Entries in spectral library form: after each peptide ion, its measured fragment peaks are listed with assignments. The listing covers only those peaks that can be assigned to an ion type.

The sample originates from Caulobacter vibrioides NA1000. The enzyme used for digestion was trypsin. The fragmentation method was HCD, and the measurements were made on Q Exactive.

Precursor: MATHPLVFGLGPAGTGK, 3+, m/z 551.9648
120.081 (I=799) [imm. F];
127.087 (I=98) [internal-GP-CO];
129.103 (I=274) [y1-H2O+];
143.118 (I=201) [internal-GL-CO];
147.113 (I=116) [y1+];
155.082 (I=117) [internal-GP];
171.113 (I=114) [internal-GL];
239.113 (I=98) [internal-TH];
265.651 (I=349) [y6++];
294.160 (I=111) [y7++];
305.181 (I=97) [y3+];
362.205 (I=299) [y4+];
433.241 (I=254) [y5+];
441.192 (I=208) [b4+];
530.293 (I=627) [y6+];
569.298 (I=93) [y7-H2O+];
587.315 (I=999) [y7+];
623.335 (I=94) [a6+];
651.327 (I=260) [b6+];
722.397 (I=106) [a7+];
750.398 (I=383) [b7+];
757.419 (I=328) [y9+];
904.482 (I=102) [y10+];
954.486 (I=411) [b9+]
Certainty: 99%